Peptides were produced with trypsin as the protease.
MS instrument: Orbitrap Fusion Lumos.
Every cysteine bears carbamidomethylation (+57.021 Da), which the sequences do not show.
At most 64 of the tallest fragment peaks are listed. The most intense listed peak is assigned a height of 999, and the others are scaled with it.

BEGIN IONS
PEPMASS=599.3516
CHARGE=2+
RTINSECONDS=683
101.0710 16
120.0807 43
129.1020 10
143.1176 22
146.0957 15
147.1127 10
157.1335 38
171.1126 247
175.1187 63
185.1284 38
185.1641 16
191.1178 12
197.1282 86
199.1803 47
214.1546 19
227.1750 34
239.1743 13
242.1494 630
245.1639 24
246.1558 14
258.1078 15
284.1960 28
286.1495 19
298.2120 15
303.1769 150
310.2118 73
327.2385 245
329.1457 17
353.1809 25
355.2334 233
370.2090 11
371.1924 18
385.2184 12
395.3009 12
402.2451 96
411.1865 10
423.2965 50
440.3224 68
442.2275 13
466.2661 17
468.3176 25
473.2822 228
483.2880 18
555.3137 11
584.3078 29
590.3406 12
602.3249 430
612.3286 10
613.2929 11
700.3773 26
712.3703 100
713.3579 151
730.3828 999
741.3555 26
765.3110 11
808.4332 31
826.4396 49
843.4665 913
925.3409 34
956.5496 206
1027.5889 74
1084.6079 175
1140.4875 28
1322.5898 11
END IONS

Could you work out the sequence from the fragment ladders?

For the precursor at m/z 599.3516 in charge state 2+, the neutral mass is 1196.689 Da.

The y series goes from the C-terminus, and its starting value is water plus a proton (19.018):
y1 175.1187: +156.1009 = R
y2 246.1558: +71.0371 = A
y3 303.1769: +57.0211 = G
y4 402.2451: +99.0682 = V
y5 473.2822: +71.0371 = A
y6 602.3249: +129.0427 = E
y7 730.3828: +128.0579 = Q
y8 843.4665: +113.0837 = L/I
y9 956.5496: +113.0831 = L/I
y10 1027.5889: +71.0393 = A
y11 1084.6079: +57.0190 = G
The gap from the last y ion to the whole peptide (MH+) is 113.09, which corresponds to L/I

Reading from the N-terminal end, the b series starts at a proton (1.007):
b2 171.1126: +170.1053 = maybe A + V, or G + L/I; order not shown
b3 242.1494: +71.0368 = A
b4 355.2334: +113.0840 = L/I
b5 468.3176: +113.0842 = L/I

Peptide matched to the spectrum: LGALLQEAVGAR, computed mass 1196.688 Da. The masses do not tell L from I, so that choice is not read from the ladders.

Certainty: 99%
Ion assignments: 175.1187 y1; 246.1558 y2; 303.1769 y3; 402.2451 y4; 473.2822 y5; 602.3249 y6; 730.3828 y7; 843.4665 y8; 956.5496 y9; 1027.5889 y10; 1084.6079 y11; 171.1126 b2; 242.1494 b3; 355.2334 b4; 468.3176 b5; 286.1495 y3-NH3; 385.2184 y4-NH3; 712.3703 y7-H2O; 713.3579 y7-NH3; 826.4396 y8-NH3; 143.1176 a2; 214.1546 a3; 327.2385 a4; 440.3224 a5; 590.3406 precursor-H2O^2; 157.1335 internal-AL-CO; 185.1284 internal-AL; 199.1803 internal-LL-CO; 227.1750 internal-LL; 258.1078 internal-QE; 298.2120 internal-ALL; 329.1457 internal-QEA; 353.1809 internal-LQE-H2O; 371.1924 internal-LQE; 442.2275 internal-LQEA; 101.0710 imm(Q)